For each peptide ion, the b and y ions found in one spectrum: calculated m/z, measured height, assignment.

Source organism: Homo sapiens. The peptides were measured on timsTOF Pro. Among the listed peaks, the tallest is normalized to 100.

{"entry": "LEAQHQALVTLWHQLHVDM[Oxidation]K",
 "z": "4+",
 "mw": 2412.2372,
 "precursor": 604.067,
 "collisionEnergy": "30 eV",
 "msms": [[1023.504,27,"y8+"],[990.537,27,"b9+"],[986.515,23,"y16++"],[891.468,43,"b8+"],[886.445,48,"y7+"],[853.956,48,"y14++"],[828.436,22,"b14++"],[818.437,55,"y13++"],[778.384,35,"b7+"],[761.895,100,"y12++"],[758.387,27,"y6+"],[712.361,46,"y11++"],[707.347,57,"b6+"],[661.837,45,"y10++"],[645.302,49,"y5+"],[605.295,80,"y9++"],[579.289,11,"b5+"],[512.256,39,"y8++"],[508.244,31,"y4+"],[446.238,65,"b8++"],[442.230,58,"b4+"],[409.175,21,"y3+"],[389.696,69,"b7++"],[354.177,35,"b6++"],[294.148,74,"y2+"]]}

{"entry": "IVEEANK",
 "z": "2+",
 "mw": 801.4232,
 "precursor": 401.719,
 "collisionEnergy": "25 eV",
 "msms": [[689.346,56,"y6+"],[656.325,35,"b6+"],[590.278,77,"y5+"],[461.235,50,"y4+"],[332.193,100,"y3+"],[261.156,60,"y2+"],[213.160,21,"b2+"]]}

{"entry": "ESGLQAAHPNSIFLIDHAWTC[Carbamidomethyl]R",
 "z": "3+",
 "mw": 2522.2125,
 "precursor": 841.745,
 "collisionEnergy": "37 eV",
 "msms": [[1431.720,10,"y11+"],[1318.636,8,"y10+"],[1197.592,9,"y21++"],[1171.568,7,"y9+"],[1154.076,24,"y20++"],[1069.023,40,"y18++"],[1058.484,7,"y8+"],[1005.475,20,"b10+"],[1004.994,27,"y17++"],[969.476,18,"y16++"],[951.479,7,"b18++"],[945.400,8,"y7+"],[933.957,77,"y15++"],[915.960,9,"b17++"],[865.428,74,"y14++"],[830.373,100,"y6+"],[816.901,20,"y13++"],[794.379,41,"b8+"],[733.375,37,"b14++"],[693.314,21,"y5+"],[676.833,19,"b13++"],[659.822,31,"y10++"],[657.320,81,"b7+"],[622.277,16,"y4+"],[603.299,38,"b12++"],[586.287,39,"y9++"],[586.283,28,"b6+"],[546.757,50,"b11++"],[529.745,20,"y8++"],[515.246,18,"b5+"],[473.203,44,"y7++"],[436.197,44,"y3+"],[415.690,33,"y6++"],[387.187,34,"b4+"],[335.150,36,"y2+"],[274.103,38,"b3+"]]}

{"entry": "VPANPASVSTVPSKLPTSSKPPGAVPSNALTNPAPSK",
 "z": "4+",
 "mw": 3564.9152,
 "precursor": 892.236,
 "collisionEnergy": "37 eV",
 "msms": [[1116.105,53,"y23++"],[1059.563,45,"y22++"],[827.462,51,"y8+"],[773.435,80,"b16++"],[598.817,100,"y12++"],[382.208,20,"b4+"],[331.198,27,"y3+"]]}

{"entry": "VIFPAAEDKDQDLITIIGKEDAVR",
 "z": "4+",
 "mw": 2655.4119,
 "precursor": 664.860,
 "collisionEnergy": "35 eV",
 "msms": [[1214.710,10,"y11+"],[1149.103,10,"y21++"],[1101.626,24,"y10+"],[1100.576,27,"y20++"],[1086.547,12,"b10+"],[1065.058,36,"y19++"],[1029.539,41,"y18++"],[1000.579,83,"y9+"],[907.505,36,"y16++"],[887.495,68,"y8+"],[843.457,50,"y15++"],[843.425,35,"b8+"],[785.944,39,"y14++"],[778.404,28,"b14++"],[774.410,71,"y7+"],[728.398,26,"b7+"],[721.914,45,"y13++"],[717.389,44,"y6+"],[665.320,56,"b12++"],[664.401,64,"y12++"],[607.859,85,"y11++"],[599.355,21,"b6+"],[589.294,38,"y5+"],[551.317,55,"y10++"],[500.793,100,"y9++"],[486.263,33,"b9++"],[460.251,46,"y4+"],[359.198,38,"y6++"],[345.224,70,"y3+"],[213.160,52,"b2+"]]}

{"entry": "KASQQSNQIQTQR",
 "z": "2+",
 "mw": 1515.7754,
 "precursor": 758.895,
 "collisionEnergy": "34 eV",
 "msms": [[1102.560,79,"y9+"],[985.506,97,"b9+"],[974.501,37,"y8+"],[887.469,16,"y7+"],[872.422,18,"b8+"],[773.426,100,"y6+"],[645.368,66,"y5+"],[543.289,15,"b5+"],[532.284,75,"y4+"],[415.230,69,"b4+"],[287.171,96,"b3+"]]}

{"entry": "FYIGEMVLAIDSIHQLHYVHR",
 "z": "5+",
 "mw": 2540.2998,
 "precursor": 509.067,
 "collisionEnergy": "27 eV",
 "msms": [[952.511,40,"y7+"],[824.453,21,"y6+"],[794.921,64,"y13++"],[759.402,59,"y12++"],[741.328,19,"b6+"],[711.369,74,"y5+"],[702.860,91,"y11++"],[645.347,62,"y10++"],[610.287,48,"b5+"],[601.831,76,"y9++"],[574.310,22,"y4+"],[545.289,100,"y8++"],[476.759,86,"y7++"],[411.246,95,"y3+"],[356.188,83,"y5++"],[312.178,22,"y2+"],[311.139,17,"b2+"]]}

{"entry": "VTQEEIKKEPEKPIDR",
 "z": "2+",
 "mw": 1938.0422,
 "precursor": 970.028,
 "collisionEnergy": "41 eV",
 "msms": [[1439.774,13,"b12+"],[1352.790,13,"y11+"],[1239.706,34,"y10+"],[1111.611,29,"y9+"],[1085.584,26,"b9+"],[983.516,54,"y8+"],[956.541,43,"b8+"],[854.473,53,"y7+"],[700.351,45,"b6+"],[628.378,58,"y5+"],[587.267,13,"b5+"],[500.283,32,"y4+"],[329.182,26,"b3+"],[290.146,100,"y2+"]]}

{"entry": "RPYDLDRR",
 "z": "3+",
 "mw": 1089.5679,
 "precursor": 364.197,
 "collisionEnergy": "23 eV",
 "msms": [[760.362,10,"b6+"],[674.358,23,"y5+"],[645.336,40,"b5+"],[532.251,48,"b4+"],[467.741,82,"y7++"],[458.735,43,"b7++"],[419.214,40,"y6++"],[417.224,23,"b3+"],[280.169,21,"y4++"],[254.161,100,"b2+"]]}

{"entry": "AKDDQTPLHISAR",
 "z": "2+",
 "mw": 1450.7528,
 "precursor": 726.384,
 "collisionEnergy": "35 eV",
 "msms": [[1119.579,40,"b10+"],[1022.574,66,"y9+"],[894.516,34,"y8+"],[793.468,68,"y7+"],[696.415,35,"y6+"],[659.299,15,"b6+"],[583.331,100,"y5+"],[558.252,51,"b5+"],[446.272,82,"y4+"],[430.193,66,"b4+"],[333.188,43,"y3+"],[315.166,80,"b3+"]]}

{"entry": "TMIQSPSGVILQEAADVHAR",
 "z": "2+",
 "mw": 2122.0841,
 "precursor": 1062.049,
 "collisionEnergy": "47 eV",
 "msms": [[1649.861,37,"y16+"],[1562.828,22,"y15+"],[1465.776,38,"y14+"],[1384.714,50,"b13+"],[1378.744,10,"y13+"],[1222.654,37,"y11+"],[1127.613,50,"b11+"],[1109.570,44,"y10+"],[1014.529,19,"b10+"],[996.486,29,"y9+"],[901.445,22,"b9+"],[868.427,30,"y8+"],[745.355,49,"b7+"],[739.385,22,"y7+"],[668.347,29,"y6+"],[658.323,50,"b6+"],[597.310,100,"y5+"],[561.270,54,"b5+"],[482.283,47,"y4+"],[474.238,54,"b4+"],[383.215,52,"y3+"],[346.180,48,"b3+"],[246.156,39,"y2+"],[233.095,82,"b2+"]]}